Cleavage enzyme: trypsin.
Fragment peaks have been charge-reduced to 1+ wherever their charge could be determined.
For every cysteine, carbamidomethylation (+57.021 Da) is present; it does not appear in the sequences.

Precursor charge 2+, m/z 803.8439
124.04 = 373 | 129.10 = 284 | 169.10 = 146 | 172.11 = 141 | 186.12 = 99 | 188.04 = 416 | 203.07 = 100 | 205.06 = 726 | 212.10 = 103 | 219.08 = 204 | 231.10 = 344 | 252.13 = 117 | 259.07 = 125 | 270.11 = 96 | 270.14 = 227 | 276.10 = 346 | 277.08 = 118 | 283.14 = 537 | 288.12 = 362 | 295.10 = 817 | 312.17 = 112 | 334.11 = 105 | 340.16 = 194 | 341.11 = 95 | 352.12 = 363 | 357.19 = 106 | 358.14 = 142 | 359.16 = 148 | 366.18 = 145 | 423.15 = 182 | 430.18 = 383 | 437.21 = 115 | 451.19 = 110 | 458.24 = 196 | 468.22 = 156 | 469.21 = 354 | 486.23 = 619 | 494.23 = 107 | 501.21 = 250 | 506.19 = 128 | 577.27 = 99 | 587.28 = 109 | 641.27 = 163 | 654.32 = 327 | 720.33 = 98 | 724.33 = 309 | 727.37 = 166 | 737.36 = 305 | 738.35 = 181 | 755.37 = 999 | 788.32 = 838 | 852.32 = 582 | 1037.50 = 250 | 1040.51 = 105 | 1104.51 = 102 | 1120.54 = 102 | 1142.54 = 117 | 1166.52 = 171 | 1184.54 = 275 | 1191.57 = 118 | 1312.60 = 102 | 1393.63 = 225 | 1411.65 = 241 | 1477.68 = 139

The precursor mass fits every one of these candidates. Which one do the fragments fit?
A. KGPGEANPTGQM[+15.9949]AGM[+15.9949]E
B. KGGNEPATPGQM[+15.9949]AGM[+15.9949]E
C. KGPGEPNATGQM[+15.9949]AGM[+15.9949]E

The answer is KGGNEPATPGQM[+15.9949]AGM[+15.9949]E, option B. Match counts for b and y ions: 8 for A, 11 for B and 7 for C.

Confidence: near certain
Labelled peaks: 169.10 -> b2-NH3, 186.12 -> b2, 205.06 -> GM[+15.9949] internal, 219.08 -> M[+15.9949]A internal, 231.10 -> y2-CH4SO, 252.13 -> PAT-H2O internal, 270.14 -> PAT internal, 276.10 -> QM[+15.9949] internal, 277.08 -> y2-H2O, 283.14 -> PGQ internal, 288.12 -> y3-CH4SO, 295.10 -> y2, 334.11 -> y3-H2O, 340.16 -> b4-NH3, 352.12 -> y3, 357.19 -> b4, 358.14 -> GGNE internal, 359.16 -> y4-CH4SO, 430.18 -> PGQM[+15.9949] internal, 458.24 -> a5, 468.22 -> b5-H2O, 469.21 -> b5-NH3, 486.23 -> b5, 501.21 -> PGQM[+15.9949]A internal, 506.19 -> y5-CH4SO, 654.32 -> b7, 727.37 -> a8, 737.36 -> b8-H2O, 755.37 -> b8, 788.32 -> y8-CH4SO, 852.32 -> y8, 1037.50 -> b11, 1120.54 -> b12-CH4SO, 1166.52 -> b12-H2O, 1184.54 -> b12, 1191.57 -> b13-CH4SO, 1312.60 -> b14